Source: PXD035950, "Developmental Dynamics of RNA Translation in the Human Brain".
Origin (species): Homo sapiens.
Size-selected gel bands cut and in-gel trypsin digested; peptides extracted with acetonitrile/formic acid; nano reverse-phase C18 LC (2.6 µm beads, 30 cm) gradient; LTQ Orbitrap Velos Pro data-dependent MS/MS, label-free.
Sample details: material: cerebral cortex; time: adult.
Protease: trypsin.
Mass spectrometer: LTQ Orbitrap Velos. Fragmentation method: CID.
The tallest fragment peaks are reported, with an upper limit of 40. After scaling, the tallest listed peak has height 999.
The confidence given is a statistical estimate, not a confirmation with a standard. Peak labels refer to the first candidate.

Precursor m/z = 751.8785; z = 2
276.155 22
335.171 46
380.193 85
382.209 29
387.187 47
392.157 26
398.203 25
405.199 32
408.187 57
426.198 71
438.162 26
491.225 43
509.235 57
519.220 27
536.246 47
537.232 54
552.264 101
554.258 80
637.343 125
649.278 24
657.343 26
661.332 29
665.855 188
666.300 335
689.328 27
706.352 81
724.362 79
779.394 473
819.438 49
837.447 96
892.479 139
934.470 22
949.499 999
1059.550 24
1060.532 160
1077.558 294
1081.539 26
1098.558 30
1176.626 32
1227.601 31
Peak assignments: y2 +Q(+0.98)K (276.155), y3 +E (405.199), y4 +F (552.264), y6 +IN (779.394), y7 +I (892.479), y8 +G (949.499), y9 +Q (1077.558), y10 +V (1176.626), y11^2+ +P (637.343), y12^2+ +G (665.855), b5 (426.198), b6 +Q (554.258), b8 +GI (724.362), b9 +I (837.447), b11 +NF (1098.558), b12 +E (1227.601), y3-H2O (387.187), y5-NH3 (649.278), y9-H2O (1059.550), y9-NH3 (1060.532), y12-NH3^2+ (657.343), b5-H2O (408.187), b6-H2O (536.246), b6-NH3 (537.232), b8-H2O (706.352), b9-H2O (819.438), b10-NH3 (934.470), b11-NH3 (1081.539), a5 (398.203), GPVQ internal (382.209)
Top candidate: GDGPVQGIINFEQ(+0.98)K
Match confidence: near certain, 99%
PTMs: deamidation on Q13
Precursor error: +0.8 ppm
Intensity explained: 83%
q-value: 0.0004
Protein: Superoxide dismutase [Cu-Zn] (SOD1, P00441)
Location: 11-24
Taxon: Homo sapiens
Neutral mass: 1501.742 Da